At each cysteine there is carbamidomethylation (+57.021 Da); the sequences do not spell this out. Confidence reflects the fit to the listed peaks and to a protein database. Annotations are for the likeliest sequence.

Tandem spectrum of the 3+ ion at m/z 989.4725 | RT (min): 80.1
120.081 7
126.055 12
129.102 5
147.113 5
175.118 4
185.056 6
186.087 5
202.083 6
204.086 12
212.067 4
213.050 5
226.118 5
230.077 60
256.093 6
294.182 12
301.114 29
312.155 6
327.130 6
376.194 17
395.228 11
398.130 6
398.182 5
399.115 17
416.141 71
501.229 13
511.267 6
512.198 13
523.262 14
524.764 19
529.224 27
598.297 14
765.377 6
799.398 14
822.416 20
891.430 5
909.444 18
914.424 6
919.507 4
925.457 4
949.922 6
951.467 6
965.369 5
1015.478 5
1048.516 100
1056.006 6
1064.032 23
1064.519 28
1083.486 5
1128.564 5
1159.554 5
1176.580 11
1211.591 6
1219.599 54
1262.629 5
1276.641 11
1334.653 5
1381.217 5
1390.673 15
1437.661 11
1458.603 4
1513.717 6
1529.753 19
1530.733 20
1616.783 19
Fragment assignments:
175.118: y1
376.194: y4
523.262: y5
951.467: y9
1048.516: y10
524.764: y10 2+
1176.580: y11
1529.753: y14
765.377: y14 2+
1616.783: y15
1064.032: y19 2+
1219.599: y22 2+
230.077: b2
301.114: b3
416.141: b4
529.224: b5
1437.661: b13
1159.554: y11-NH3
925.457: y17-NH3 2+
212.067: b2-H2O
213.050: b2-NH3
398.130: b4-H2O
399.115: b4-NH3
512.198: b5-NH3
202.083: a2
501.229: a5
186.087: int. NA
226.118: int. PQ
312.155: int. PVD
398.182: int. PYH
511.267: int. PYHL
598.297: int. PYHLS
120.081: immonium F
Top candidate: DNADLPVDPYHLSPQQQPSNNLFGSGR
Chance of being right: 99%
Modified residues: none
Monoisotopic mass: 2965.3955 Da
Backbone bonds with an ion: 13 of 26
Species: Saccharomyces cerevisiae
Residues the ladder does not order: D1-N2, P6-D8, P9-L12, P14-Q16, S19-L22, G24-G26

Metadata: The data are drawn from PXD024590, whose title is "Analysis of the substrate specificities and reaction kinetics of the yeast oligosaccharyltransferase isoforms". Organism(s): Saccharomyces cerevisiae. The study compares the two isoforms of the yeast oligosaccharyltransferase complex, containing either Ost3p or Ost6p, purified from engineered strains that express only one isoform. Mass spectrometry of the purified complexes measured glycosylation site occupancy (after EndoH treatment) and site-specific glycan profiles on the complex glycoproteins Stt3p, Wbp1p and Ost1p. Kinetic assays with synthetic peptides and lipid-linked oligosaccharides were done separately by UPLC. Immunopurified OST complexes (Ost4-1D4 tag) digested by FASP with trypsin; for site occupancy, peptides deglycosylated with EndoH; C18 ZipTip desalting; nanoLC C18 on Q Exactive, HCD data-dependent MS/MS (400–2000 m/z for occupancy, 800–2000 m/z for glycoprofiling). Experimental condition: strain: BY4742 derivative; material: purified oligosaccharyltransferase complex; genotype: OST3 complex only (ost6 deletion, OST3 overexpression, OST4-1D4 tag); extract: tryptic peptides, EndoH deglycosylated. Proteolysis: trypsin. Instrument: Q Exactive (fragmentation by HCD).